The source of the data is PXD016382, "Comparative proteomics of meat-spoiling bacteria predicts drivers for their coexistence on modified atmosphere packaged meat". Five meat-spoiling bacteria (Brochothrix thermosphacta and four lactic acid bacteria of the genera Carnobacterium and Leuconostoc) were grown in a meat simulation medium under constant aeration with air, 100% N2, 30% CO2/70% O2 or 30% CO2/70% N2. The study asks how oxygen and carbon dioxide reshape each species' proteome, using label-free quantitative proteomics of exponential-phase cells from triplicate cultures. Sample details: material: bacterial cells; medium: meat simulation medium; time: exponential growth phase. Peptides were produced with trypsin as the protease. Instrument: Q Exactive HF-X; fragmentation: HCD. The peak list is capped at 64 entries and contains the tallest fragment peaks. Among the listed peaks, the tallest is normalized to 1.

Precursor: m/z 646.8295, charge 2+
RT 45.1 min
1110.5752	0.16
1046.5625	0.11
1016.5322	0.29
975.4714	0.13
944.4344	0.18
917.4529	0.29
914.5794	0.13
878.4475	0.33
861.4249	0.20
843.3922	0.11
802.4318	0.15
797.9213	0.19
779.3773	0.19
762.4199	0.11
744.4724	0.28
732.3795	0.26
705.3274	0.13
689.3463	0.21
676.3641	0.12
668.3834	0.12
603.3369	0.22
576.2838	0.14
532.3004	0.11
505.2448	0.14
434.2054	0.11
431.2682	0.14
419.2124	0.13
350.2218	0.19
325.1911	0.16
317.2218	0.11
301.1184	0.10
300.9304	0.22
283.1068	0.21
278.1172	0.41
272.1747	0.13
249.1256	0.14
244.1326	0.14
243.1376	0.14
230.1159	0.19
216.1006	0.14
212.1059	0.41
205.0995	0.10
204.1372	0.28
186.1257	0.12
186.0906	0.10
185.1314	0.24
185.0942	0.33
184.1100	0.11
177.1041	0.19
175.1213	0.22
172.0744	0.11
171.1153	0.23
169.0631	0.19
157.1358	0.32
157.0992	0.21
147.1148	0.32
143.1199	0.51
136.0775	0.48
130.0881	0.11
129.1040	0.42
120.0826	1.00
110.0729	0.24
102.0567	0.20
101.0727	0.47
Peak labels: {"immonium F": 120.08, "a2": 143.12, "y6": 732.38, "b2": 171.12, "y1": 175.12, "y5": 603.34, "y7": 861.42, "immonium E": 102.06, "y8": 975.47, "y2": 272.17, "y3": 419.21, "y6-CH4SO": 668.38, "y4": 532.30}
Sequences that fit: {"LGFNEEAIM[Oxidation]PR": "99%"}
PTMs: oxidation on M9
Formula: C56H89N15O18S
Calculated mass: 1291.6231 Da
Precursor error: +16.5 ppm
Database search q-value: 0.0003
Protein: GNAT family protein (RAK27_10820, A0AAW9K350)
Position in protein: 145-155
Protein's organism: Carnobacterium maltaromaticum
Observed mass: 1291.644 Da
Order taken from the database: L1-G2